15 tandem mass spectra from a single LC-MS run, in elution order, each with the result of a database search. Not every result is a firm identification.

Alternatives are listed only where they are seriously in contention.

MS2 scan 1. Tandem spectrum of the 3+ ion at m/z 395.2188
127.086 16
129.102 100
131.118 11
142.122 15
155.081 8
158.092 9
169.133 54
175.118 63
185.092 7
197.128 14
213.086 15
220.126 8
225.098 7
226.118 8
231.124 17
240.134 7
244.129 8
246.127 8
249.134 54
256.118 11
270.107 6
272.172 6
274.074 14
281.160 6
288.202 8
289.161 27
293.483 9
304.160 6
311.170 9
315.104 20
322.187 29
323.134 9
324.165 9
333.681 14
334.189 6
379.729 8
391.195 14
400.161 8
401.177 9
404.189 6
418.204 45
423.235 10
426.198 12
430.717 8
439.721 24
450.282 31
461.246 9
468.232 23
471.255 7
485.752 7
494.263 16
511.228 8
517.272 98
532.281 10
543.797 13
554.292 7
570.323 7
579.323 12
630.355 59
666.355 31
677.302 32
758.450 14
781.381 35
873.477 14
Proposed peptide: PVNDKLVNER (99%)
Modifications: none
Peptide ends: one end was not made by the enzyme
Fragment annotation:
517.272	y4
175.118	y1
630.355	y5
169.133	a2
418.204	y3
494.263	y8(2+)
873.477	y7
758.450	y6
197.128	b2
543.797	y9(2+)
426.198	b4
311.170	b3
158.092	y1-NH3
401.177	y3-NH3
379.729	y6(2+)
485.752	y8-NH3(2+)
471.255	internal-NDKL
554.292	b5
304.160	y2
334.189	b6(2+)

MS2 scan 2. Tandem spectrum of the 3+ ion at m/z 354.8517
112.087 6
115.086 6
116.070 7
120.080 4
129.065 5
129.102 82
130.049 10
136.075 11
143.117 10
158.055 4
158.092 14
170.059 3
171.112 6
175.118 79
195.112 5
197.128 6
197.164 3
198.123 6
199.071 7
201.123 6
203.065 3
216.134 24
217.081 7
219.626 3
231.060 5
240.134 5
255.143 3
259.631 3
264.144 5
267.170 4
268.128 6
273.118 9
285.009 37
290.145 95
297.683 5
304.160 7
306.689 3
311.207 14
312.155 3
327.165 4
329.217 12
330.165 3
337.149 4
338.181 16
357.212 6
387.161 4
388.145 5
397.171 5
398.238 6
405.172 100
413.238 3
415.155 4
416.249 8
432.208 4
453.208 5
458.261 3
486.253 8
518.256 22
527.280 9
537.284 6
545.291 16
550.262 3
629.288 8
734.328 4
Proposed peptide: SKISELDDR (99%)
Modifications: none
Peptide ends: one end was not made by the enzyme
Fragment annotation:
405.172	y3
290.145	y2
175.118	y1
216.134	b2
518.256	y4
545.291	b5
158.092	y1-NH3
311.207	b3-H2O
329.217	b3
527.280	b5-H2O
273.118	y2-NH3
416.249	b4
629.288	y5-H2O
217.081	internal-SE
199.071	internal-SE-H2O
201.123	internal-IS
398.238	b4-H2O
112.087	R-NH3 immonium
198.123	b2-H2O
264.144	b5-H2O(2+)
388.145	y3-NH3
231.060	internal-DD
387.161	y3-H2O
734.328	y6
458.261	internal-KISE
259.631	y4(2+)
312.155	internal-ISE-H2O
330.165	internal-ISE
203.065	internal-DD-CO

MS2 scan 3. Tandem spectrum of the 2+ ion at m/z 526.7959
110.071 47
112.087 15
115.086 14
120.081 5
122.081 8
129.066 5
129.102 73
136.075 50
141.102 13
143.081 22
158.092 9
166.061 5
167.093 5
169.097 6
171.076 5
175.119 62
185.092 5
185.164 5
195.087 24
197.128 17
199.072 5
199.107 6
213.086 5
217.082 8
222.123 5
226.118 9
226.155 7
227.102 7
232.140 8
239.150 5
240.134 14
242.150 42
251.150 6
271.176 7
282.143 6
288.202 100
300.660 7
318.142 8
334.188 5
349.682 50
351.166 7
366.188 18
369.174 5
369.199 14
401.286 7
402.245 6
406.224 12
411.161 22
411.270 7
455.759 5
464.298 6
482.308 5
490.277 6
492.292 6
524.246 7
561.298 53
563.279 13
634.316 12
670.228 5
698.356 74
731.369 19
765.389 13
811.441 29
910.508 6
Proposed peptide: AAVIHGTDLR (99%)
Modifications: none
Peptide ends: one end was not made by the enzyme
Fragment annotation:
288.202	y2
698.356	y6
175.119	y1
561.298	y5
349.682	y6(2+)
110.071	H immonium
242.150	b3
811.441	y7
195.087	internal-HG
411.161	internal-HGTD
143.081	b2
112.087	R-NH3 immonium
115.086	a2
765.389	b8
406.224	y7(2+)
158.092	y1-NH3
217.082	internal-TD
271.176	y2-NH3
251.150	internal-IH
464.298	a5
492.292	b5
910.508	y8
167.093	internal-HG-CO
455.759	y8(2+)
199.072	internal-TD-H2O

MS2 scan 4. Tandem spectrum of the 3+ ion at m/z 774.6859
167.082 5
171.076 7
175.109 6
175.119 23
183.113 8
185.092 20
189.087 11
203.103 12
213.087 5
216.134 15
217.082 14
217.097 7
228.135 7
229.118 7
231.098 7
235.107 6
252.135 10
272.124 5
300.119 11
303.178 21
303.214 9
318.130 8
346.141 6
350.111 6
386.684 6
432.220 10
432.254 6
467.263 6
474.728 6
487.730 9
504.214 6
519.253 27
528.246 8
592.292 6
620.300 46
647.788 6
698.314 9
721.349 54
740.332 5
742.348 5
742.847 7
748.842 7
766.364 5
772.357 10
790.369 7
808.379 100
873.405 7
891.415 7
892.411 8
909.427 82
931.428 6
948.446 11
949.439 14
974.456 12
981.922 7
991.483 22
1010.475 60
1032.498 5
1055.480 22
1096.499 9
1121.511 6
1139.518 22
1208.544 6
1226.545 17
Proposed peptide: LN[Deamidated]QM[Oxidation]KSTEFSETTSTTSEQR (85%); else LNQ[Deamidated]M[Oxidation]KSTEFSETTSTTSEQR (10%)
These differ only in where the modification sits.
Modifications: deamidation on N2 and oxidation on M4
Fragment annotation (top candidate):
808.379	y7
909.427	y8
1010.475	y9
721.349	y6
620.300	y5
519.253	y4
175.119	y1
1139.518	y10
303.178	y2
185.092	internal-TT-H2O
1226.545	y11
216.134	internal-KS
217.082	internal-SE
949.439	b8
203.103	internal-TT
189.087	internal-ST
300.119	internal-STE-H2O
432.220	y3
1096.499	b9
698.314	b12-H2O(2+)
318.130	internal-STE
229.118	b2
171.076	internal-ST-H2O
217.097	internal-FS-H2O
790.369	y7-H2O
231.098	internal-TE
891.415	y8-H2O
647.788	b11-H2O(2+)
504.214	b4
175.109	internal-TT-CO
235.107	internal-FS
1121.511	y10-H2O
931.428	b8-H2O
1208.544	y11-H2O
1032.498	b9-CH4SO
213.087	internal-TE-H2O

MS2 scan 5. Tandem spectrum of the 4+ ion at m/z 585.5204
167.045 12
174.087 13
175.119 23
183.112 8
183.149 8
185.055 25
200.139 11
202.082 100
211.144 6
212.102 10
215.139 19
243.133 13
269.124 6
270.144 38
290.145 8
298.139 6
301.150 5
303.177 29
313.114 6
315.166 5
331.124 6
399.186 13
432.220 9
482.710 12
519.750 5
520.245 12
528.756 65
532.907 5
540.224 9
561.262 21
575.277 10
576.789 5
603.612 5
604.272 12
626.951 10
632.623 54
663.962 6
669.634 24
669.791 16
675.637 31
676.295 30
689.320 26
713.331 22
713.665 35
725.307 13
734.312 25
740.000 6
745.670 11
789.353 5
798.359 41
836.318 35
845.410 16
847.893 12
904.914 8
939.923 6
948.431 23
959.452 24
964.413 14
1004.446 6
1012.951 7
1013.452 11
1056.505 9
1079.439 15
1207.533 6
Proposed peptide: no reliable match

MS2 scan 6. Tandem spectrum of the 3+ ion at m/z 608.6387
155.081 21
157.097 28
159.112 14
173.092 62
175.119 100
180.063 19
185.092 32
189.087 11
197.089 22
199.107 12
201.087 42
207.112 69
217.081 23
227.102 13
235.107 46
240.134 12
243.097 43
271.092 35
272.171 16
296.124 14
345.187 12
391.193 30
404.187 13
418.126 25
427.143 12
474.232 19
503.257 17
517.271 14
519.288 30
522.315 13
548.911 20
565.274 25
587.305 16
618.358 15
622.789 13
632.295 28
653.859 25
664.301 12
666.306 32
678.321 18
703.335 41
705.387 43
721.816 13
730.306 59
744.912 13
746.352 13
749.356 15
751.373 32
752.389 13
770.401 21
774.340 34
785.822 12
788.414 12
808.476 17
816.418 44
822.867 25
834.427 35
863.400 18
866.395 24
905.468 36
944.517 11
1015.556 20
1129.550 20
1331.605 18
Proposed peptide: ATTPSESDKAESVKSER at M+2 (90%)
Modifications: none
Fragment annotation:
175.119	y1
173.092	b2
816.418	y7-H2O
705.387	y6
905.468	y8
834.427	y7
519.288	y4
391.193	y3
155.081	b2-H2O
1015.556	y9-H2O
618.358	y5

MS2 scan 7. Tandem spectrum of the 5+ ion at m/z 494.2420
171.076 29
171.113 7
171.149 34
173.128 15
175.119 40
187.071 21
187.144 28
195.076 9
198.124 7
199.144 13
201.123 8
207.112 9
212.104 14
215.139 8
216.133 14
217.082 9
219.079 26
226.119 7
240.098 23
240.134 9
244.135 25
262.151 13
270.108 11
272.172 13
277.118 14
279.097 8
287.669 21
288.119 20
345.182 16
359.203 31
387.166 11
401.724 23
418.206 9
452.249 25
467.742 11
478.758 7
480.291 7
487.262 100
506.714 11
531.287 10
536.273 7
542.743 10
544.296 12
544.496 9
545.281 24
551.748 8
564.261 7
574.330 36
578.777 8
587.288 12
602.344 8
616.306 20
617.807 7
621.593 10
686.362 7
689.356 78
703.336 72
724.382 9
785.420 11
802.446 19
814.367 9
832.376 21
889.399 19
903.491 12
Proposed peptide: none found

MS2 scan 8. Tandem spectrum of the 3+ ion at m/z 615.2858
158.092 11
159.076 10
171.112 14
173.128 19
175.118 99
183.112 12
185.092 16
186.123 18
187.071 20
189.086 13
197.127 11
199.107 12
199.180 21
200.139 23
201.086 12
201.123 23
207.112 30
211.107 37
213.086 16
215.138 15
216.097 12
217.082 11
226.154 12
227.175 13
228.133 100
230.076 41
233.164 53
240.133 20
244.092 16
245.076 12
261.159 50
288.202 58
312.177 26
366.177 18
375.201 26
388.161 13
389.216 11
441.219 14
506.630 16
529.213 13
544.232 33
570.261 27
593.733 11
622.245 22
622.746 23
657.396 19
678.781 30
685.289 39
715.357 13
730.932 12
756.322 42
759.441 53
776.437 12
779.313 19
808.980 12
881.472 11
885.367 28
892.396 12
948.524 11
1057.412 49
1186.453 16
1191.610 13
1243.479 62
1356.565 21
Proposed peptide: VQFLLGEGDEADEEHR (99%)
Modifications: none
Fragment annotation:
228.133	b2
175.118	y1
1243.479	y11
233.164	internal-FL-CO
261.159	internal-FL
1057.412	y9
756.322	y6
685.289	y5
211.107	b2-NH3
678.781	y12(2+)
885.367	y7
570.261	y4
312.177	y2
375.201	b3
622.746	y11(2+)+i
200.139	a2
622.245	y11(2+)
199.180	internal-LL-CO
1356.565	y12
187.071	internal-GE
244.092	internal-GEG
1186.453	y10
171.112	internal-LG
441.219	y3
529.213	y9(2+)
227.175	internal-LL
201.086	internal-EA
245.076	internal-DE
593.733	y10(2+)
217.082	internal-DE-CO
389.216	internal-QFL
158.092	y1-NH3
159.076	internal-GE-CO

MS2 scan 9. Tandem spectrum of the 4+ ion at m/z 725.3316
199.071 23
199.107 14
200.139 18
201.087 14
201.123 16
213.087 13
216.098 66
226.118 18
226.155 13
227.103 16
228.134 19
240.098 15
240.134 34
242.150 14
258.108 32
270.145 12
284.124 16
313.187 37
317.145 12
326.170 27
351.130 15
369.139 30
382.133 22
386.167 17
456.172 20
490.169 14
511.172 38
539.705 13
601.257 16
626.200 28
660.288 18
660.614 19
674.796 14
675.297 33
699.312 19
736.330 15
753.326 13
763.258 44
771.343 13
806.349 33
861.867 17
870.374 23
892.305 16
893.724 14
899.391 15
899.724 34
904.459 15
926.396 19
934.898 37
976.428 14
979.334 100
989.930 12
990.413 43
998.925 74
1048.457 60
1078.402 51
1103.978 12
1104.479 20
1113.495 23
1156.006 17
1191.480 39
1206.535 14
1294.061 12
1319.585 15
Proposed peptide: AIQSSTSQVQEQYEKLVSEHDNC[Cysteinyl]R (85%)
Modifications: cysteinylation on C23
Fragment annotation:
979.334	y7
998.925	y15(2+)
216.098	internal-QS
1048.457	y16(2+)
1078.402	y8
763.258	y5
990.413	y15-NH3(2+)
1191.480	y9
511.172	y3
934.898	y14(2+)
313.187	b3
806.349	y12(2+)
258.108	internal-QE
626.200	y4
199.071	y2(2+)
870.374	y13(2+)
382.133	y5(2+)
1104.479	y17-NH3(2+)+i
926.396	y14-NH3(2+)
699.312	y16(3+)
228.134	internal-QV
200.139	internal-QV-CO
660.288	y10(2+)
861.867	y13-NH3(2+)
1156.006	y18(2+)
386.167	internal-QEQ
892.305	y6
1319.585	y10
240.098	internal-QE-H2O
242.150	internal-IQ
1206.535	y19(2+)
490.169	y7(2+)
539.705	y8(2+)
317.145	internal-TSQ
1103.978	y17-NH3(2+)
989.930	y15-H2O(2+)

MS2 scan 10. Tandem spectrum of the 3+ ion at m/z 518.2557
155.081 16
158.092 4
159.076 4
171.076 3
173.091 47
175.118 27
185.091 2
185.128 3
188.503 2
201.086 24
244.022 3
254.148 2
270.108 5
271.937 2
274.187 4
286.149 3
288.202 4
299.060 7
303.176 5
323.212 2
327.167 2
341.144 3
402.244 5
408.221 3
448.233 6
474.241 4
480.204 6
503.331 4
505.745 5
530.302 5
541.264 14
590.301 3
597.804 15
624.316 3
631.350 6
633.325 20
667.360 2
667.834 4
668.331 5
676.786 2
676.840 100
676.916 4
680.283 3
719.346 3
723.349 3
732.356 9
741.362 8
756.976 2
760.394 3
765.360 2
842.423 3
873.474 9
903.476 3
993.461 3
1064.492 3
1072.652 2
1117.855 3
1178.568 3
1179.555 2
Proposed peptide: AESALADLETQVQR with a sodium ion in place of a proton (+21.982 Da) (unlocalised) (90%)
Fragment annotation:
676.840	y12(2+)
173.091	a2
175.118	y1
201.086	b2
633.325	y11(2+)
597.804	y10(2+)
541.264	y9(2+)
873.474	y7
732.356	y13-H2O(2+)
741.362	y13(2+)
631.350	y5
303.176	y2
270.108	b3-H2O
530.302	y4
402.244	y3
668.331	y12-NH3(2+)
505.745	y8(2+)
159.076	internal-SA
667.834	y12-H2O(2+)
158.092	y1-NH3
680.283	b7
760.394	y6
185.128	internal-AL
993.461	y8-NH3
286.149	y2-NH3
1064.492	y9-NH3
341.144	b4-H2O
624.316	y11-H2O(2+)

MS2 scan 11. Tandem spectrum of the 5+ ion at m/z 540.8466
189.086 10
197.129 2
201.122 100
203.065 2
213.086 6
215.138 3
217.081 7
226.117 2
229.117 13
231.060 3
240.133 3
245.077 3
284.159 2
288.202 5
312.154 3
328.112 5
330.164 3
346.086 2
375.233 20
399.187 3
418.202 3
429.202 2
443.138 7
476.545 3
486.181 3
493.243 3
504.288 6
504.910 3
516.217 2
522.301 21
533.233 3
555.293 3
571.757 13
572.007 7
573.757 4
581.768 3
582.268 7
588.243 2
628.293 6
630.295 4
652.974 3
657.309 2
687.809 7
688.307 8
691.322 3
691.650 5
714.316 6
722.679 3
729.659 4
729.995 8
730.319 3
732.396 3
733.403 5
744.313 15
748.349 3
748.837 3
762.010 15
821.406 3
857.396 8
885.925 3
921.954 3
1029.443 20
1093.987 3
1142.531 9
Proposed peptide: DLTSPDDDAEKENKLGDIC[Cysteinyl]FSLR (90%)
Modifications: cysteinylation on C19
Fragment annotation:
201.122	a2
522.301	y4
1029.443	y8
375.233	y3
762.010	y19(3+)
229.117	b2
189.086	internal-TS
1142.531	y9
857.396	y6
729.995	y18(3+)+i
443.138	internal-PDDD
213.086	internal-PD
504.288	y4-H2O
328.112	internal-PDD
288.202	y2
691.650	y17(3+)+i
729.659	y18(3+)
821.406	y13(2+)
330.164	b3
691.322	y17(3+)
748.837	y12-NH3(2+)
885.925	y14(2+)
1093.987	y18(2+)
215.138	internal-LT
748.349	y12-H2O(2+)
652.974	b18(3+)
399.187	b4-H2O
231.060	internal-DD
312.154	b3-H2O
203.065	internal-DD-CO
197.129	internal-LT-H2O
429.202	y6(2+)
346.086	internal-DDD

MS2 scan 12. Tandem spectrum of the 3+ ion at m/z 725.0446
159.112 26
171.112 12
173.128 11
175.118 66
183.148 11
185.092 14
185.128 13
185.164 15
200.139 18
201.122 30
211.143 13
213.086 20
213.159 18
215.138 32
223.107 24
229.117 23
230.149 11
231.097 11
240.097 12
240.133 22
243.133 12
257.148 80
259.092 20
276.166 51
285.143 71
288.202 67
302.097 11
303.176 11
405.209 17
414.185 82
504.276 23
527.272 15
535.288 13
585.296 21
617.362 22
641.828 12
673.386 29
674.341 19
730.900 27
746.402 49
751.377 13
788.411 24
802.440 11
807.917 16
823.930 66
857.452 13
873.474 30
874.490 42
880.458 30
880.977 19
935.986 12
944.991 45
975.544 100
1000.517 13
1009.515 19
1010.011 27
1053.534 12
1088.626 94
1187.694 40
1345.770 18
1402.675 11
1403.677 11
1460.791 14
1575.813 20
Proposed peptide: none found

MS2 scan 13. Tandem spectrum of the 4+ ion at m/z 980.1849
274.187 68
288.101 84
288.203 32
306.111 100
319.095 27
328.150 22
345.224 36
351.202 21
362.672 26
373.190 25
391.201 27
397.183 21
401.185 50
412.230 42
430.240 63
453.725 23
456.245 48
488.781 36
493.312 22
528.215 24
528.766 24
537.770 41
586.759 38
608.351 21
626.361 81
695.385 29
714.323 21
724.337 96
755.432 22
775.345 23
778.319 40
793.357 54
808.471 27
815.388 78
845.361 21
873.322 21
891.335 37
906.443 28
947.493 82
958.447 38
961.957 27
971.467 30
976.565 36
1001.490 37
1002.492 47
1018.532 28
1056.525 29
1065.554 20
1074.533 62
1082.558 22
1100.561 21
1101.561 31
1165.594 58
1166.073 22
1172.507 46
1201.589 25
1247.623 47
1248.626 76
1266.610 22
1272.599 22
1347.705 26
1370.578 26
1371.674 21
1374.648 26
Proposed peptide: AM[Oxidation]SLQC[Carbamidomethyl]APTEKPLSDTIKS[Phospho]PVVS[Phospho]EPAIS[Phospho]PVSS[Phospho]VR (20%); else AM[Oxidation]SLQC[Carbamidomethyl]APTEKPLS[Phospho]DTIKS[Phospho]PVVSEPAIS[Phospho]PVSS[Phospho]VR (15%); else AM[Oxidation]SLQC[Carbamidomethyl]APTEKPLSDTIKS[Phospho]PVVS[Phospho]EPAIS[Phospho]PVS[Phospho]SVR (5%); else AM[Oxidation]SLQC[Carbamidomethyl]APTEKPLSDT[Phospho]IKS[Phospho]PVVSEPAIS[Phospho]PVSS[Phospho]VR (5%)
These differ only in where the modification sits.
Fragment annotation (top candidate):
306.111	b3
724.337	y6
288.101	b3-H2O
626.361	y6-H3PO4
274.187	y2
430.240	y4-H3PO4
1074.533	y10-H3PO4
793.357	y7-H3PO4
401.185	b4-H2O
456.245	internal-PTEK
1172.507	y10
537.770	y10-H3PO4(2+)
778.319	b7
586.759	y10(2+)
891.335	y7
906.443	y8-H3PO4
362.672	y6(2+)
1370.578	y12-H3PO4
528.215	y4
453.725	y8-H3PO4(2+)
328.150	internal-PTE
1266.610	b12-CH4SO
873.322	y7-H2O
714.323	b7-CH4SO
397.183	y7-H3PO4(2+)

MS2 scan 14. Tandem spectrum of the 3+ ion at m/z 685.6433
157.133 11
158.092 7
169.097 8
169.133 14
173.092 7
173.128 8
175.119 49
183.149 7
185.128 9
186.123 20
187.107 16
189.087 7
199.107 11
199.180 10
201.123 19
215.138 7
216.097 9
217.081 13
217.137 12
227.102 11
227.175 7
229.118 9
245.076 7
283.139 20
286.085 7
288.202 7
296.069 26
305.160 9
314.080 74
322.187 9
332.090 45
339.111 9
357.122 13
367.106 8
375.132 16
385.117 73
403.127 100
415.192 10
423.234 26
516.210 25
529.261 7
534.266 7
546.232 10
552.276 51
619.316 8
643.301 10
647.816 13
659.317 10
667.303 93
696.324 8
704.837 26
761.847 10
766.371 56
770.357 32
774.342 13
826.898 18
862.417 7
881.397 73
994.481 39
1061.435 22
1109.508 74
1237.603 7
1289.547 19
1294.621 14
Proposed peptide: C[Pyro-carbamidomethyl]STALMNGKDLDVDETFR (70%)
Fragment annotation:
403.127	b4
667.303	y5
1109.508	y9
314.080	b3-H2O
881.397	y7
385.117	b4-H2O
766.371	y6
552.276	y4
175.119	y1
332.090	b3
994.481	y8
770.357	y13(2+)
704.837	y12(2+)
423.234	y3
516.210	b5
1061.435	b10
186.123	internal-GK
201.123	internal-DL-CO
1289.547	b12
826.898	y14(2+)
375.132	a4
1294.621	y11
647.816	y11(2+)
217.081	internal-DE-CO
157.133	internal-AL-CO
761.847	y13-NH3(2+)
415.192	internal-NGKD
185.128	internal-AL
322.187	y2
305.160	y2-NH3
229.118	internal-DL
696.324	y12-NH3(2+)
245.076	internal-DE
189.087	internal-ST
534.266	y4-H2O
173.092	internal-TA
158.092	y1-NH3
862.417	y15(2+)
1237.603	y10

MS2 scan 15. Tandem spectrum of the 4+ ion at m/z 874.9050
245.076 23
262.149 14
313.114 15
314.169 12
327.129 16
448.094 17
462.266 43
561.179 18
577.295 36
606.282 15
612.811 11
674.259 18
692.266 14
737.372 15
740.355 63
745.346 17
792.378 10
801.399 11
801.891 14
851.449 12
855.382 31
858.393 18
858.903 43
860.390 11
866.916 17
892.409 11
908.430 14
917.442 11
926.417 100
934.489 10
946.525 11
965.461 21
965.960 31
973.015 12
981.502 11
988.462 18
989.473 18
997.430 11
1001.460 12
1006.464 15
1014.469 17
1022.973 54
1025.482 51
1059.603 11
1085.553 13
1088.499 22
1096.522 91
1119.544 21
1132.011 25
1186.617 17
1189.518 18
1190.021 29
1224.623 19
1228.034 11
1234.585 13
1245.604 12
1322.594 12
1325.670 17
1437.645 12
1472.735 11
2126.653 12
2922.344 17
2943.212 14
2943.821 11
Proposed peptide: EC[Cysteinyl]NLLKSVLDSMDNVDEFTKAVADYDSISR (85%)
Modifications: cysteinylation on C2
Fragment annotation:
926.417	y8
1096.522	y10
740.355	y6
1022.973	y18(2+)
1025.482	y9
462.266	y4
858.903	y15(2+)
577.295	y5
855.382	y7
965.960	y17(2+)+i
1190.021	y21(2+)+i
1132.011	y20(2+)
245.076	internal-DE
1088.499	y19(2+)
1119.544	b9
965.461	y17(2+)
1224.623	y11
989.473	b8-H2O+i
988.462	b8-H2O
674.259	b5-H2O
1189.518	y21(2+)
561.179	b4-H2O
1325.670	y12
1014.469	y18-NH3(2+)
448.094	b3-H2O
1006.464	b8
692.266	b5
262.149	y2
908.430	y16(2+)
1234.585	b10
1472.735	y13
801.399	y14(2+)
612.811	y11(2+)
1228.034	b21-NH3(2+)
792.378	y14-H2O(2+)

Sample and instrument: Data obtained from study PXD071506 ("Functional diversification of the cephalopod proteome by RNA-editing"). Organisms in this study: Homo sapiens and Doryteuthis pealeii. The study examines how extensive ADAR-mediated RNA editing (protein recoding) in the squid Doryteuthis pealeii reshapes the proteome, covering protein abundance, stability, subcellular localization, post-translational modifications and enzyme activity. It uses multi-protease abundance proteomics, phosphoproteomics and solvent-shift assays, with follow-up functional work on edited variants of the E3 ligase MARCHF5. Multi-protease digestion for abundance proteomics, phosphopeptide enrichment, and solvent-shift protein stability assays; LC-MS/MS on an Orbitrap Exploris 480. Digestion enzyme: trypsin. Acquisition details: instrument Orbitrap Exploris 480, fragmentation HCD.